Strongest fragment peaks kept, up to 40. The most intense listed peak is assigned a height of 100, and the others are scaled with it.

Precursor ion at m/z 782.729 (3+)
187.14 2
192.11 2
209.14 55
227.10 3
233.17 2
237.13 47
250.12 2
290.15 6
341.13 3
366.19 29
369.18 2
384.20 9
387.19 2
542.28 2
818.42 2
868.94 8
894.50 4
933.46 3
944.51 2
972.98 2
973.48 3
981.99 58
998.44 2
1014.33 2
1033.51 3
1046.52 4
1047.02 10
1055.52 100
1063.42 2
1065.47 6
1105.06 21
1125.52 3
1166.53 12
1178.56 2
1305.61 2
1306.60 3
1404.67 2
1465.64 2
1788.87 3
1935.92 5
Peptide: HVFPETTIVRPAPMFGFEDR
Confidence: 0.90
Chemical formula: C108H160N28O29S
Intensity explained: 89%
Cleavages seen: 9 of 19
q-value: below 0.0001
From protein: NADH dehydrogenase (Ubiquinone)-like protein (CTHT_0048740, G0SB35)
Position in protein: 181-200
Precursor neutral mass: 2345.165 Da
Assigned peaks:
| m/z | ion |
|---|---|
| 290.15 | y(2) |
| 998.44 | y(8) |
| 1166.53 | y(10) |
| 818.42 | y(14)²⁺ |
| 868.94 | y(15)²⁺ |
| 933.46 | y(16)²⁺ |
| 981.99 | y(17)²⁺ |
| 1055.52 | y(18)²⁺ |
| 1105.06 | y(19)²⁺ |
| 237.13 | b(2) |
| 384.20 | b(3) |
| 1305.61 | y(11)-NH3 |
| 1404.67 | y(12)-NH3 |
| 972.98 | y(17)-H2O²⁺ |
| 973.48 | y(17)-NH3²⁺ |
| 1046.52 | y(18)-H2O²⁺ |
| 1047.02 | y(18)-NH3²⁺ |
| 366.19 | b(3)-H2O |
| 209.14 | a(2) |
| 227.10 | internal PE |
| 542.28 | internal PETTI |
| 1306.60 | y(11)-NH3+i |

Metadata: Sample source (organism): Thermochaetoides thermophila. The sample: material: purified mitochondrial complex I. The peptides come from proteins digested with trypsin. Tandem mass spectra were obtained on Orbitrap Fusion Lumos by means of HCD fragmentation.